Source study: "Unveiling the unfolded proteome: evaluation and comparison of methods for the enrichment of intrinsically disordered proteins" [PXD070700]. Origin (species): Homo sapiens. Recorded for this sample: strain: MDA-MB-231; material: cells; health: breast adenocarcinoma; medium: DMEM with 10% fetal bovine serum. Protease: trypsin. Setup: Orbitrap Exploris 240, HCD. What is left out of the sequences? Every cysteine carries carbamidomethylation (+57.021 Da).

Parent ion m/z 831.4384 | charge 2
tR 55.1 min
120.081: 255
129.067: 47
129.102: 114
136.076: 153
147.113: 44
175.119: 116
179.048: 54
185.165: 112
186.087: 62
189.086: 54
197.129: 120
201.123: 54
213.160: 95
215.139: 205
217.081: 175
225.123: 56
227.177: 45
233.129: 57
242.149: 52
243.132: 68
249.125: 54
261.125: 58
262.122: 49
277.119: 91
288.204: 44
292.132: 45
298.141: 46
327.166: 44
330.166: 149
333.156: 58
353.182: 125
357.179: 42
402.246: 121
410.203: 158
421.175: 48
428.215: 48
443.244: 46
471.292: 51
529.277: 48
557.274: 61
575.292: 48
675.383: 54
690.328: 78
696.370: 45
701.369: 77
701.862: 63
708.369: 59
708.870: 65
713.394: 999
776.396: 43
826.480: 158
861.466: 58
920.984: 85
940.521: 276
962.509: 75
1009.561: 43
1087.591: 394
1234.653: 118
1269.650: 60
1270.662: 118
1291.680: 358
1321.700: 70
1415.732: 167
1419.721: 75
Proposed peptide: EIQGFFNIPVDNLR 0.99
PTMs: none; Chemical formula: C76H116N20O22; Precursor mass error: +3.0 ppm; Matched intensity: 58%; Protein match: Phosphoribosyl pyrophosphate synthase-associated protein 2 (PRPSAP2, O60256); Organism: Homo sapiens; Neutral mass: 1660.862 Da
Interpreted peaks:
120.081: 255 <F immonium>
129.067: 47 <?>
129.102: 114 <?>
136.076: 153 <?>
147.113: 44 <?>
175.119: 116 <y1+>
179.048: 54 <?>
185.165: 112 <?>
186.087: 62 <int. QG>
189.086: 54 <?>
197.129: 120 <int. PV>
201.123: 54 <?>
213.160: 95 <?>
215.139: 205 <a2+>
217.081: 175 <?>
225.123: 56 <b2-H2O+>
227.177: 45 <?>
233.129: 57 <?>
242.149: 52 <int. IQ>
243.132: 68 <b2+>
249.125: 54 <?>
261.125: 58 <?>
262.122: 49 <?>
277.119: 91 <?>
288.204: 44 <y2+>
292.132: 45 <?>
298.141: 46 <?>
327.166: 44 <?>
330.166: 149 <?>
333.156: 58 <int. QGF>
353.182: 125 <b3-H2O+>
357.179: 42 <?>
402.246: 121 <y3+>
410.203: 158 <b4-H2O+>
421.175: 48 <?>
428.215: 48 <b4+>
443.244: 46 <?>
471.292: 51 <?>
529.277: 48 <?>
557.274: 61 <b5-H2O+>
575.292: 48 <?>
675.383: 54 <?>
690.328: 78 <?>
696.370: 45 <y6-NH3+>
701.369: 77 <y12-H2O++>
701.862: 63 <y12-NH3++>
708.369: 59 <?>
708.870: 65 <?>
713.394: 999 <y6+>
776.396: 43 <?>
826.480: 158 <y7+>
861.466: 58 <?>
920.984: 85 <?>
940.521: 276 <y8+>
962.509: 75 <?>
1009.561: 43 <?>
1087.591: 394 <y9+>
1234.653: 118 <y10+>
1269.650: 60 <?>
1270.662: 118 <?>
1291.680: 358 <y11+>
1321.700: 70 <?>
1415.732: 167 <?>
1419.721: 75 <?>